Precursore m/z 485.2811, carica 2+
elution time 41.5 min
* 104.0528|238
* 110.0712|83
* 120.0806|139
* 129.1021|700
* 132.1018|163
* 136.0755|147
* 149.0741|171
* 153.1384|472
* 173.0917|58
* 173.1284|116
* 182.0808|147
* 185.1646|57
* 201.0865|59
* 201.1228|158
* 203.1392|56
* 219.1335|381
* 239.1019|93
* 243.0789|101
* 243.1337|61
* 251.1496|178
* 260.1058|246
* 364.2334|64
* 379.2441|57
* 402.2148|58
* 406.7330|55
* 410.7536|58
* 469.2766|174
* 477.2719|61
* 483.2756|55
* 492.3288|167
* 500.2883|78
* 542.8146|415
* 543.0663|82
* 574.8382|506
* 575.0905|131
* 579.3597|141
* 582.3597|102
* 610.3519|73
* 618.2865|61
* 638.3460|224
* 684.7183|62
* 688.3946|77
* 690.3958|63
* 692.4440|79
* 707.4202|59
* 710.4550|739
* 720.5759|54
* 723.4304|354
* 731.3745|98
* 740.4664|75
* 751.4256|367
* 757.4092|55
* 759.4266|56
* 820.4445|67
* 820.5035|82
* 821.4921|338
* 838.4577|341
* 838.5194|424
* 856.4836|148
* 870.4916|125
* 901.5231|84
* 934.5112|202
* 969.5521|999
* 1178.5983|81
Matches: {"MQKLHLSL": "confident, 99%"}
Mods: none
Formula: C43H76N12O11S
Calculated monoisotopic mass: 968.5477 Da
Explained intensity: 55%
Annotated peaks:
* 132.10 = y1
* 219.13 = y2
* 469.28 = y4
* 582.36 = y5
* 710.46 = y6
* 838.52 = y7
* 260.11 = b2
* 638.35 = b5
* 751.43 = b6
* 838.46 = b7
* 201.12 = y2-H2O
* 692.44 = y6-H2O
* 820.50 = y7-H2O
* 821.49 = y7-NH3
* 410.75 = y7-H2O++
* 243.08 = b2-NH3
* 483.28 = b4-H2O
* 820.44 = b7-H2O
* 610.35 = a5
* 723.43 = a6
* 969.55 = precursor
* 251.15 = internal-LH
* 364.23 = internal-LHL
* 379.24 = internal-KLH
* 492.33 = internal-KLHL
* 104.05 = immonium M
* 110.07 = immonium H

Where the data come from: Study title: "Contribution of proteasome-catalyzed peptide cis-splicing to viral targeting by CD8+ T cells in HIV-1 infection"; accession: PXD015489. The sample under study is from Homo sapiens. Was there a digestion step? No, the peptides were measured without protease treatment. What were the spectra measured on? Orbitrap Fusion Lumos.